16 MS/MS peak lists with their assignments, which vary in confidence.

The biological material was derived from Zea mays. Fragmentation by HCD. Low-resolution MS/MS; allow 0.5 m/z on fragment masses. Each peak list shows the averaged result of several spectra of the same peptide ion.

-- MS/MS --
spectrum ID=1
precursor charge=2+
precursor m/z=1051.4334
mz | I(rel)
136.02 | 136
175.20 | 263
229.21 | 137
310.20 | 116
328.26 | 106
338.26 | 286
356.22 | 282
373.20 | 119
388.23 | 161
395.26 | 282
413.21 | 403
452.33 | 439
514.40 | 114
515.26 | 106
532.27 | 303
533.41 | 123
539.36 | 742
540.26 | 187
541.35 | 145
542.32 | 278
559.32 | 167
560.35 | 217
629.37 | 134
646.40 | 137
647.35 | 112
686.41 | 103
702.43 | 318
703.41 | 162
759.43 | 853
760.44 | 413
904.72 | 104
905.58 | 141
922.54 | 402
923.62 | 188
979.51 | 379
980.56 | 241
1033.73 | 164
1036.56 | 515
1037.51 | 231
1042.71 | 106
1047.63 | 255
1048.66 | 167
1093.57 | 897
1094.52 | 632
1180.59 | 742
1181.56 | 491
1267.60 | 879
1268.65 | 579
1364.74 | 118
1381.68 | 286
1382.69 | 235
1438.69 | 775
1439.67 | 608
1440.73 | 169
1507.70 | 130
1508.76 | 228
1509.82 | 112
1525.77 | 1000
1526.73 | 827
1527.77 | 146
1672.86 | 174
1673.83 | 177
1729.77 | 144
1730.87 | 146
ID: GSGGNGFSGNSSGGGYGYSGGYR (high, 99%)
Share of listed intensity explained: 84%
Residues the ladder does not order: G1-N5
Assignments: 136.02 [Imm-Y] | 175.20 [y_1] | 338.26 [y_2] | 356.22 [b_5-17] | 373.20 [b_5] | 395.26 [y_3] | 413.21 [b_6-17] | 452.33 [y_4] | 539.36 [y_5] | 540.26 [y_5 iso1] | 559.32 [b_7-18] | 560.35 [b_7-17] | 646.40 [b_8-18] | 702.43 [y_6] | 759.43 [y_7] | 760.44 [y_7 iso1] | 922.54 [y_8] | 923.62 [y_8 iso1] | 979.51 [y_9] | 980.56 [y_9 iso1] | 1036.56 [y_10] | 1037.51 [y_10 iso1] | 1042.71 [precursor-18^2] | 1093.57 [y_11] | 1094.52 [y_11 iso1] | 1180.59 [y_12] | 1181.56 [y_12 iso1] | 1267.60 [y_13] | 1268.65 [y_13 iso1] | 1364.74 [y_14-17] | 1381.68 [y_14] | 1382.69 [y_14 iso1] | 1438.69 [y_15] | 1439.67 [y_15 iso1] | 1507.70 [y_16-18] | 1508.76 [y_16-17] | 1509.82 [y_16-17 iso1] | 1525.77 [y_16] | 1526.73 [y_16 iso1] | 1672.86 [y_17] | 1673.83 [y_17 iso1] | 1729.77 [y_18] | 1730.87 [y_18 iso1]

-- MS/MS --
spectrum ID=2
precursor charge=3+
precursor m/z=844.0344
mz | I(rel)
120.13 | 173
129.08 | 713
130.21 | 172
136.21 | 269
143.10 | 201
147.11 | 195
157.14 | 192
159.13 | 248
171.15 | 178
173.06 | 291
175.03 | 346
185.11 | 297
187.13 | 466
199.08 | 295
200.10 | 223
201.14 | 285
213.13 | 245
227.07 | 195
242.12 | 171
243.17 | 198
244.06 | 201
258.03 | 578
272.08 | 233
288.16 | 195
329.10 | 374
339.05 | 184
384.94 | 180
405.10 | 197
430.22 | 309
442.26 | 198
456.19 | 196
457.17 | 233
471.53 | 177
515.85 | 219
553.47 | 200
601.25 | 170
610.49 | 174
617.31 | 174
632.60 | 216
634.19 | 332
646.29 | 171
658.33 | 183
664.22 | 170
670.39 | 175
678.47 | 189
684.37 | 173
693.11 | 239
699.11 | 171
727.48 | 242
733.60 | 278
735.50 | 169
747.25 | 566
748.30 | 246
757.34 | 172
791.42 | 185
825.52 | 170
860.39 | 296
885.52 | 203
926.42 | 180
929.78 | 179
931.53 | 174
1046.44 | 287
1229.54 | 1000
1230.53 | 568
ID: GVGDIDASTDYNM(+15.99)EDALLNDETR (fairly high, 90%)
Share of listed intensity explained: 25%
Residues the ladder does not order: G1-D4, D6-M13, D15-A16, N19-D20, E21-T22
Assignments: 129.08 [a_2] | 157.14 [b_2 or y_1-18] | 175.03 [y_1] | 329.10 [b_4] | 405.10 [y_3] | 442.26 [b_5] | 634.19 [y_5] | 678.47 [b_13^2] | 747.25 [y_6] | 748.30 [y_6 iso1] | 791.42 [b_15-18^2 or y_13-18^2] | 860.39 [y_7] | 1046.44 [y_9]

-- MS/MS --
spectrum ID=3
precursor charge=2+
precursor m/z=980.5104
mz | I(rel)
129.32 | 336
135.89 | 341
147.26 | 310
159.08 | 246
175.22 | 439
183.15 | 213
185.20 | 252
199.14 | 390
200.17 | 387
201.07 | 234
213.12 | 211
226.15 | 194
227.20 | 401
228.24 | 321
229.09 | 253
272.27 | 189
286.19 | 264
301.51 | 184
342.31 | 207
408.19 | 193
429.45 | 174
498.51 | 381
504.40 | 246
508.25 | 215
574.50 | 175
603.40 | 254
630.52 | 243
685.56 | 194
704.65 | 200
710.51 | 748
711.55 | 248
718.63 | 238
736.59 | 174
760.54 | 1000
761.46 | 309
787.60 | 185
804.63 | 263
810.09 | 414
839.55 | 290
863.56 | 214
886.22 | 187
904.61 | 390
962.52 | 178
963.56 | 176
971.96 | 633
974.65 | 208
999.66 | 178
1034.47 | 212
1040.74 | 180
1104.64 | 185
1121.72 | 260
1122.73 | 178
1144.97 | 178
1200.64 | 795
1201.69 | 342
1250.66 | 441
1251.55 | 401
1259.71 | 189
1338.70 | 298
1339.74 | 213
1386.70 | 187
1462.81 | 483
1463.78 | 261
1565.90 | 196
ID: IVERPDEFVDSVLSAQR (high, 99%)
Share of listed intensity explained: 52%
Residues the ladder does not order: I1-V2, P5-D6, V9-D10, S11-V12, L13-Q16
Assignments: 175.22 [y_1] | 185.20 [a_2] | 213.12 [b_2] | 286.19 [y_2-17] | 342.31 [b_3] | 429.45 [y_8-18^2] | 498.51 [b_4] | 574.50 [y_5] | 710.51 [b_6] | 711.55 [b_6 iso1] | 760.54 [y_7] | 761.46 [y_7 iso1] | 810.09 [y_14^2] | 839.55 [b_7] | 971.96 [precursor-18^2] | 974.65 [y_9] | 1104.64 [y_10-17] | 1121.72 [y_10] | 1122.73 [y_10 iso1] | 1200.64 [b_10] | 1201.69 [b_10 iso1] | 1250.66 [y_11] | 1251.55 [y_11 iso1] | 1259.71 [a_11] | 1386.70 [b_12] | 1462.81 [y_13] | 1463.78 [y_13 iso1]

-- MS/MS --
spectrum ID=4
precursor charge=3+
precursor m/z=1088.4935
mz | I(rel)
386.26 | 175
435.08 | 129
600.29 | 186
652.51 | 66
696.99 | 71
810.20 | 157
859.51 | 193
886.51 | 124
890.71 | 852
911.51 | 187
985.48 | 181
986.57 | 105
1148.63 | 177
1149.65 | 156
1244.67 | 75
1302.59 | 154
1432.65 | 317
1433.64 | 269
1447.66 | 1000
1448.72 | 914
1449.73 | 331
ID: ILHMEDFNEDGMWVVPSDYTSAEPDPLR (fairly high, 90%)
Share of listed intensity explained: 63%
Residues the ladder does not order: I1-F7, N8-D10, G11-M12, P16-D18, T20-R28
Assignments: 810.20 [b_13^2] | 859.51 [b_14^2] | 886.51 [b_7] | 985.48 [y_9] | 986.57 [y_9 iso1] | 1148.63 [y_10] | 1149.65 [y_10 iso1] | 1244.67 [b_10] | 1432.65 [b_12] | 1433.64 [b_12 iso1] | 1447.66 [y_13] | 1448.72 [y_13 iso1]

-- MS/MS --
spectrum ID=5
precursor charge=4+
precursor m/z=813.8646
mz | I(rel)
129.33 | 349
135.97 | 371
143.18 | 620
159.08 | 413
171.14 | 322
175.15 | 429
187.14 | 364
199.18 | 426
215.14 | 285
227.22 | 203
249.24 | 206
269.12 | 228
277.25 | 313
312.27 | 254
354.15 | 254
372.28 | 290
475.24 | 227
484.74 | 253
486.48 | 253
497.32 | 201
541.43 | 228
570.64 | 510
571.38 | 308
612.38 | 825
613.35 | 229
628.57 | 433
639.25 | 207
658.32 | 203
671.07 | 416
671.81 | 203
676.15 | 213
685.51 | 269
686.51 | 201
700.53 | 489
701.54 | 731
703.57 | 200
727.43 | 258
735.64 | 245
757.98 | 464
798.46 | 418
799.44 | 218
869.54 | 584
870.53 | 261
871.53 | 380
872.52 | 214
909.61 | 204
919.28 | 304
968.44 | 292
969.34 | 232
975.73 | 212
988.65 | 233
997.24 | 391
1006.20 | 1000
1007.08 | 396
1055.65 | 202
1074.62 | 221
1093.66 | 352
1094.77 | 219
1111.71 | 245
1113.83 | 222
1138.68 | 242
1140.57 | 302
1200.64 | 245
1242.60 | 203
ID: GLSNWDVFSHVPGNIDDGSN(+0.98)GDVAADHYHR (high, 99%)
Share of listed intensity explained: 49%
Residues the ladder does not order: G1-L2, S3-N4, W5-F8, S9-H10, P12-D16, G21-D22
Assignments: 135.97 [Imm-Y] | 143.18 [a_2] | 159.08 [Imm-W] | 171.14 [b_2] | 175.15 [y_1] | 312.27 [y_2] | 354.15 [b_4-18] | 372.28 [b_4] | 475.24 [y_3] | 484.74 [y_8^2] | 612.38 [y_4] | 613.35 [y_4 iso1] | 628.57 [y_11^2] | 671.81 [y_12^2] | 700.53 [y_13^2] | 727.43 [y_5] | 757.98 [y_14^2] | 798.46 [y_6] | 799.44 [y_6 iso1] | 869.54 [y_7] | 870.53 [y_7 iso1] | 919.28 [b_8] | 968.44 [y_8] | 1006.20 [y_19^2] | 1055.65 [y_20^2] | 1140.57 [y_10] | 1242.60 [b_11]

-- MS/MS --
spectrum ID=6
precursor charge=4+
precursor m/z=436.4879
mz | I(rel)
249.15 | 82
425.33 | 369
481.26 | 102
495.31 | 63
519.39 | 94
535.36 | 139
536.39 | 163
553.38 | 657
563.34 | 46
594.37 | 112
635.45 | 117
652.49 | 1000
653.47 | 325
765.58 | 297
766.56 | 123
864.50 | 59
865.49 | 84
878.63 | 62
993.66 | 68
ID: GGDNHVAVDLIVQHIR (fairly high, 90%)
Share of listed intensity explained: 90%
Residues the ladder does not order: G1-H5, V6-V8, H14-R16
Assignments: 425.33 [y_3] | 481.26 [b_5] | 535.36 [y_4-18] | 536.39 [y_4-17] | 553.38 [y_4] | 563.34 [b_6-17] | 635.45 [y_5-17] | 652.49 [y_5] | 653.47 [y_5 iso1] | 765.58 [y_6] | 766.56 [y_6 iso1] | 865.49 [b_9] | 878.63 [y_7] | 993.66 [y_8]

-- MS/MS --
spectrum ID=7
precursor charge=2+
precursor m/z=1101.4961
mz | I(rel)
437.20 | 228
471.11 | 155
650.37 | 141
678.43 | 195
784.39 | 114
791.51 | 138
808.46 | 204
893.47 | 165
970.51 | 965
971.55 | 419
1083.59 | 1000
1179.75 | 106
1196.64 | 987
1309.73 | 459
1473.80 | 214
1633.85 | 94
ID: FYSGDC(+57.02)YIILYTYHSGDK (low, 60%)
Assignments: 437.20 [b_4-18] | 893.47 [b_7] | 970.51 [y_8] | 971.55 [y_8 iso1] | 1083.59 [y_9] | 1179.75 [y_10-17] | 1196.64 [y_10] | 1309.73 [y_11]

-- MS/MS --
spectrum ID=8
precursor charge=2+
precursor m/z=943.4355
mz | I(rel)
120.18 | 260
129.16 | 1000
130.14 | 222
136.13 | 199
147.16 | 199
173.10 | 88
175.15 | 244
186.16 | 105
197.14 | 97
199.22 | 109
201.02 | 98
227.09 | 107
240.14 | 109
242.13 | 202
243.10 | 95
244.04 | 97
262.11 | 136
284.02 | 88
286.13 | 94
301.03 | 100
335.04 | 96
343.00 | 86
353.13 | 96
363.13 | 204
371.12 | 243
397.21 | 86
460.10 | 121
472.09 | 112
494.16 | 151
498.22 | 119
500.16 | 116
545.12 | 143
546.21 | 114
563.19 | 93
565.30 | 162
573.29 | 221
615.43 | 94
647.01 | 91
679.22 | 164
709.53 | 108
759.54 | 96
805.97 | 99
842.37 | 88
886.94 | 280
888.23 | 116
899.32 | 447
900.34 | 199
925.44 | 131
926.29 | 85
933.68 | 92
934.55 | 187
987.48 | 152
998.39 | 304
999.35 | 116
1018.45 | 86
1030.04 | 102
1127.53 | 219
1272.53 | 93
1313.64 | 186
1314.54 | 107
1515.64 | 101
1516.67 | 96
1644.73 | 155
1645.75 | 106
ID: IKESDWEVGYNAMTDK (high, 99%)
Share of listed intensity explained: 58%
Residues the ladder does not order: S4-D5
Assignments: 129.16 [y_1-18] | 136.13 [Imm-Y] | 147.16 [y_1] | 242.13 [b_2] | 262.11 [y_2] | 353.13 [b_3-18] | 363.13 [y_3] | 371.12 [b_3] | 494.16 [y_4] | 565.30 [y_5] | 573.29 [b_5] | 679.22 [y_6] | 842.37 [y_7] | 886.94 [y_15^2] | 899.32 [y_8] | 900.34 [y_8 iso1] | 934.55 [precursor-18^2] | 987.48 [b_8] | 998.39 [y_9] | 999.35 [y_9 iso1] | 1127.53 [y_10] | 1313.64 [y_11] | 1314.54 [y_11 iso1] | 1515.64 [y_13] | 1516.67 [y_13 iso1] | 1644.73 [y_14] | 1645.75 [y_14 iso1]

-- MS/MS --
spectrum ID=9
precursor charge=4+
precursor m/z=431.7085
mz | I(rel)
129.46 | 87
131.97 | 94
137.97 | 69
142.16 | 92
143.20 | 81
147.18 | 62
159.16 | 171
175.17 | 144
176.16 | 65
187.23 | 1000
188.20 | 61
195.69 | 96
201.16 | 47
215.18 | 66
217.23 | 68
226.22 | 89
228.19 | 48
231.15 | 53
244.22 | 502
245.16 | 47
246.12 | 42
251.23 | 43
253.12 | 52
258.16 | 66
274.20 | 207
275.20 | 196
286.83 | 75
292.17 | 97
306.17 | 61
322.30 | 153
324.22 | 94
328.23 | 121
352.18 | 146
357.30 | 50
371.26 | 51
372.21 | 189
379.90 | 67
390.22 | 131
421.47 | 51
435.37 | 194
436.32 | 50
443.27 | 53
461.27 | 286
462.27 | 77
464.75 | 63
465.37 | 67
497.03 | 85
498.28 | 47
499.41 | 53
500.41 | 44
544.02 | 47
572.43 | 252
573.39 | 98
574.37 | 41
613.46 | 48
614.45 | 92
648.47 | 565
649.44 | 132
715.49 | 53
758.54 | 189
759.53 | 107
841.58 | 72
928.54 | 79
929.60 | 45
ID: HHDALSASM(+15.99)WHLFR (high, 98%)
Share of listed intensity explained: 35%
Residues the ladder does not order: H1-D3, L5-A7
Assignments: 159.16 [Imm-W] | 175.17 [y_1] | 195.69 [b_3^2] | 231.15 [b_4^2] | 274.20 [b_8^3] | 286.83 [y_4^2] | 322.30 [y_2] | 372.21 [b_3-18] | 379.90 [y_5^2] | 390.22 [b_3] | 435.37 [y_3] | 436.32 [y_3 iso1] | 443.27 [b_4-18] | 461.27 [b_4] | 462.27 [b_4 iso1] | 497.03 [y_7^2] | 572.43 [y_4] | 573.39 [y_4 iso1] | 758.54 [y_5] | 759.53 [y_5 iso1]

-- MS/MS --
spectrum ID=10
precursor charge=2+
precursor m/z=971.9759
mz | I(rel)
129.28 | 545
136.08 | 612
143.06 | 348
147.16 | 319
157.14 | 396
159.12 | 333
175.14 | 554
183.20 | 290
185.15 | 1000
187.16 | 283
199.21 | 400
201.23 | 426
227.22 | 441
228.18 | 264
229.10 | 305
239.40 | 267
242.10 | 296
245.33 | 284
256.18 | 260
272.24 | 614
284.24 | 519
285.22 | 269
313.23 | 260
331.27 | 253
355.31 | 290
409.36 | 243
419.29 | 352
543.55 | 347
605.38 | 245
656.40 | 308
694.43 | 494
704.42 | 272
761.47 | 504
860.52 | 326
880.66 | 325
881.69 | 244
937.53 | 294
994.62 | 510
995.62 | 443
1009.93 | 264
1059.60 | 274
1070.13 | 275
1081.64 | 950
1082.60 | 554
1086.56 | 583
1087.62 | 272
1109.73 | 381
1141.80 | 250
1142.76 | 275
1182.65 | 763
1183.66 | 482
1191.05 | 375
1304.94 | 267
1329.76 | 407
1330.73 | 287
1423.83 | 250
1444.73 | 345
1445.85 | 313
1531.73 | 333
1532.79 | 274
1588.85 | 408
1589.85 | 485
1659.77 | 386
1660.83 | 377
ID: IAVAGSDFTSGGWGFAFPR (high, 99%)
Share of listed intensity explained: 52%
Residues the ladder does not order: I1-A2, G14-A16
Assignments: 157.14 [a_2 or y_1-18] | 159.12 [Imm-W] | 175.14 [y_1] | 185.15 [b_2] | 256.18 [a_3] | 272.24 [y_2] | 284.24 [b_3] | 355.31 [b_4] | 419.29 [y_3] | 694.43 [y_6] | 761.47 [b_8] | 880.66 [y_7] | 937.53 [y_8] | 994.62 [y_9] | 1081.64 [y_10] | 1082.60 [y_10 iso1] | 1182.65 [y_11] | 1183.66 [y_11 iso1] | 1329.76 [y_12] | 1330.73 [y_12 iso1] | 1444.73 [y_13] | 1445.85 [y_13 iso1] | 1531.73 [y_14] | 1532.79 [y_14 iso1] | 1588.85 [y_15] | 1589.85 [y_15 iso1] | 1659.77 [y_16] | 1660.83 [y_16 iso1]

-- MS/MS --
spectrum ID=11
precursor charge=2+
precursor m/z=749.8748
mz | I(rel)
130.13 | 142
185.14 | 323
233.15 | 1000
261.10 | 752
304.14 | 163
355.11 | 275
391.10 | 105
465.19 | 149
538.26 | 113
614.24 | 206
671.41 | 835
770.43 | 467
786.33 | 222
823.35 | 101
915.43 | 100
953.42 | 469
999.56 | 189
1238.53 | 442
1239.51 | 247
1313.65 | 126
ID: FLADVSVYDVENK (fairly high, 90%)
Share of listed intensity explained: 50%
Residues the ladder does not order: F1-L2, A3-V5, S6-K13
Assignments: 130.13 [y_1-17] | 233.15 [a_2] | 261.10 [y_2 or b_2] | 304.14 [a_3] | 953.42 [y_8] | 1238.53 [y_11] | 1239.51 [y_11 iso1]

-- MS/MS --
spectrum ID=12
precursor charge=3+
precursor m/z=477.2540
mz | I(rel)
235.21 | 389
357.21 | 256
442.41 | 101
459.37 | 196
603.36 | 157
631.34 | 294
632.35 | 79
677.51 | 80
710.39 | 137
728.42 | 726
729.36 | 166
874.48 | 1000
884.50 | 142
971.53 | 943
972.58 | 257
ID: IVFVPSGDAYHPK (low, 60%)
Assignments: 459.37 [b_4] | 874.48 [y_8] | 971.53 [y_9] | 972.58 [y_9 iso1]

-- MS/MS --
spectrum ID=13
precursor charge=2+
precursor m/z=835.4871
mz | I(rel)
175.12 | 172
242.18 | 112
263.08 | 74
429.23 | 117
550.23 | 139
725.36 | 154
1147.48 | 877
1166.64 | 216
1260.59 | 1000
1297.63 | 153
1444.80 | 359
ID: KGAALNAVQIAEMLLK (low, 60%)
Assignments: 242.18 [y_2-18] | 725.36 [b_8] | 1166.64 [b_12] | 1297.63 [b_13]

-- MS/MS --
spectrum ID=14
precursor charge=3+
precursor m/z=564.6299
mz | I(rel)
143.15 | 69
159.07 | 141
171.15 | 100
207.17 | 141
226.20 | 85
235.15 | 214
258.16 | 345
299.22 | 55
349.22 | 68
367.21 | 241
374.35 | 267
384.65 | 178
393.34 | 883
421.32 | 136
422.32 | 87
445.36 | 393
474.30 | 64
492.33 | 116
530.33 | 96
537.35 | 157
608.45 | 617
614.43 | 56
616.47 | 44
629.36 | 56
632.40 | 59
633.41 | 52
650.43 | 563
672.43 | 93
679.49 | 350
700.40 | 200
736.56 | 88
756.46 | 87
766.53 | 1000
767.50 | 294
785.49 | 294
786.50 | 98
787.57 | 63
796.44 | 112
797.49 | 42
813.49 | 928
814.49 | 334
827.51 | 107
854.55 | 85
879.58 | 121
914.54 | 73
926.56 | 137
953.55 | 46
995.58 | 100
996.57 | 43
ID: IAVHNDYLSAYAVQK (high, 99%)
Share of listed intensity explained: 66%
Residues the ladder does not order: I1-H4, N5-D6, V13-K15
Assignments: 374.35 [y_3] | 393.34 [a_4] | 421.32 [b_4] | 445.36 [y_4] | 608.45 [y_5] | 632.40 [b_6-18] | 650.43 [b_6] | 679.49 [y_6] | 700.40 [b_13-18^2] | 766.53 [y_7] | 767.50 [y_7 iso1] | 796.44 [b_7-17] | 797.49 [b_7-17 iso1] | 813.49 [b_7] | 814.49 [b_7 iso1] | 879.58 [y_8] | 926.56 [b_8] | 995.58 [b_9-18]

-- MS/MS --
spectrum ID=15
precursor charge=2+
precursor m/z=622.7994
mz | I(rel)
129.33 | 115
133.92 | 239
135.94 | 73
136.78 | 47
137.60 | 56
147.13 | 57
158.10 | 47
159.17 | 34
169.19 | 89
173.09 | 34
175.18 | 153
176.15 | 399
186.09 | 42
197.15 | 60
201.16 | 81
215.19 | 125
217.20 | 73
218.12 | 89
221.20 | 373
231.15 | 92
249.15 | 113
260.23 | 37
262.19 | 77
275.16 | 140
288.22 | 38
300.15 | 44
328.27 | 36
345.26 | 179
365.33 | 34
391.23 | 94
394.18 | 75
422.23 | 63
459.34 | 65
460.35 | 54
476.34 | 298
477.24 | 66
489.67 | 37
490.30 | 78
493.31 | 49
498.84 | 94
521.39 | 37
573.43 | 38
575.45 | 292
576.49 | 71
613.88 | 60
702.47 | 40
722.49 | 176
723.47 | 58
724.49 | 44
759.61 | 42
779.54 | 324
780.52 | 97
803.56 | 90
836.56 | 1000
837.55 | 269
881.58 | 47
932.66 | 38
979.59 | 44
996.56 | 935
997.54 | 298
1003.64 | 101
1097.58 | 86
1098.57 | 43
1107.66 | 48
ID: FTC(+57.02)GGFVMGLR (high, 99%)
Share of listed intensity explained: 65%
Residues the ladder does not order: G9-L10
Assignments: 158.10 [y_1-17] | 175.18 [y_1] | 221.20 [a_2] | 231.15 [b_2-18] | 249.15 [b_2] | 328.27 [y_3-17] | 345.26 [y_3] | 391.23 [b_3-18] | 459.34 [y_4-17] | 476.34 [y_4] | 477.24 [y_4 iso1] | 498.84 [y_9^2] | 575.45 [y_5] | 576.49 [y_5 iso1] | 613.88 [precursor-18^2] | 722.49 [y_6] | 723.47 [y_6 iso1] | 779.54 [y_7] | 780.52 [y_7 iso1] | 836.56 [y_8] | 837.55 [y_8 iso1] | 979.59 [y_9-17] | 996.56 [y_9] | 997.54 [y_9 iso1] | 1097.58 [y_10] | 1098.57 [y_10 iso1]

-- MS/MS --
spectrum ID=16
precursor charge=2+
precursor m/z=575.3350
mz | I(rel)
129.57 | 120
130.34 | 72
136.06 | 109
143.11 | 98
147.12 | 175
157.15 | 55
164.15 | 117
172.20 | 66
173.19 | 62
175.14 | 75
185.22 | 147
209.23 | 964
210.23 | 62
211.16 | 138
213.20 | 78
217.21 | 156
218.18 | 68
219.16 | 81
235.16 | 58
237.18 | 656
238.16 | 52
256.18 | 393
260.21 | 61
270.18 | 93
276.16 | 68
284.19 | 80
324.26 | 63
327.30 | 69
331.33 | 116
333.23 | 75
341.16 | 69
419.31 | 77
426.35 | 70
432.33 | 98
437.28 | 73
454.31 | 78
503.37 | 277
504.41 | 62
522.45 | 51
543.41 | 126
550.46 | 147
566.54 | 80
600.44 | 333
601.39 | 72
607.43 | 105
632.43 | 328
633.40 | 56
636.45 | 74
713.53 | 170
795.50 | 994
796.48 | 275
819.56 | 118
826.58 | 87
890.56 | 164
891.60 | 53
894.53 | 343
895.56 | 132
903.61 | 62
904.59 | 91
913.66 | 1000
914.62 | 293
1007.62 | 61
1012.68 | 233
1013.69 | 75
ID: HVSLLGPDAIK (high, 99%)
Share of listed intensity explained: 50%
Residues the ladder does not order: P7-D8
Assignments: 147.12 [y_1] | 209.23 [a_2] | 219.16 [b_2-18] | 237.18 [b_2] | 260.21 [y_2] | 324.26 [b_3] | 331.33 [y_3] | 419.31 [b_4-18] | 437.28 [b_4] | 522.45 [a_5] | 543.41 [y_5] | 550.46 [b_5] | 566.54 [precursor-18^2] | 600.44 [y_6] | 601.39 [y_6 iso1] | 607.43 [b_6] | 713.53 [y_7] | 819.56 [b_8] | 826.58 [y_8] | 890.56 [b_9] | 891.60 [b_9 iso1] | 913.66 [y_9] | 914.62 [y_9 iso1] | 1012.68 [y_10] | 1013.69 [y_10 iso1]